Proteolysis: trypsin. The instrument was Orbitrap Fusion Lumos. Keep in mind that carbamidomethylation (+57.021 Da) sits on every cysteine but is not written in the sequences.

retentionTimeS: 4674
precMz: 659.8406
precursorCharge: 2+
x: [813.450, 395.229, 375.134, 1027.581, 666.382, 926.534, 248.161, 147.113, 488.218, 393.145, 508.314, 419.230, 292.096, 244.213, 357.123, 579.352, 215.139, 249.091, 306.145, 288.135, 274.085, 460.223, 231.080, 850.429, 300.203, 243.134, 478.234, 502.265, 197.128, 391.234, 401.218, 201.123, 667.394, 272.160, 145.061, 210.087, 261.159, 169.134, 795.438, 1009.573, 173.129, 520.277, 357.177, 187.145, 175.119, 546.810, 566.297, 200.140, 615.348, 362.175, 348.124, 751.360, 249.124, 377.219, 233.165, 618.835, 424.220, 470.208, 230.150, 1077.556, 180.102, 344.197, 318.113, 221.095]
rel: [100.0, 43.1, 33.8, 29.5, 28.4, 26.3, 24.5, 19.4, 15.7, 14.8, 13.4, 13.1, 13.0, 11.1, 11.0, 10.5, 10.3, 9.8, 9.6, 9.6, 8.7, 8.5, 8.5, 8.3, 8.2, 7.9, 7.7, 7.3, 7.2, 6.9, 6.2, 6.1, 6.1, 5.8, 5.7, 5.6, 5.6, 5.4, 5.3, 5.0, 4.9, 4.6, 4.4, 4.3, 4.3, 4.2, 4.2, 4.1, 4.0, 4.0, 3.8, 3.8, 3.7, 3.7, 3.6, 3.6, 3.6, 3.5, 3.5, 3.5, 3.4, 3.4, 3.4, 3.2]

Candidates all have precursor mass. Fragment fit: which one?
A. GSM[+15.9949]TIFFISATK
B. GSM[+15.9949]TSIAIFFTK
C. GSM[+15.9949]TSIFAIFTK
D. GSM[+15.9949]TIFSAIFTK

GSM[+15.9949]TIFSAIFTK, listed as D. Matched b and y ions by option: 9 for A, 8 for B, 10 for C and 12 for D.

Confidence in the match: confident
Marked peaks: b2 (145.061), y1 (147.113), int. TI-CO (187.145), int. TI-H2O (197.128), int. TI (215.139), int. M[+15.9949]T-CO (221.095), y2-H2O (230.150), int. M[+15.9949]T-H2O (231.080), int. IF-CO (233.165), y2 (248.161), int. M[+15.9949]T (249.091), int. FT (249.124), int. IF (261.159), int. SAI (272.160), b3-H2O (274.085), int. FSA-H2O (288.135), b3 (292.096), int. FSA (306.145), int. M[+15.9949]TI (362.175), b4-H2O (375.134), y3-H2O (377.219), b4 (393.145), y3 (395.229), int. IFSA (419.230), b5-H2O (488.218), y4 (508.314), y5 (579.352), y6 (666.382), y7-H2O (795.438), y7 (813.450), y8 (926.534), y9-H2O (1009.573), y9 (1027.581)
Likely interfering peptide: LENIVDDLFNK, 2+, precursor 660.35. Ions: b2 (243.134), b3 (357.177), y6 (751.360), y7 (850.429), y9 (1077.556)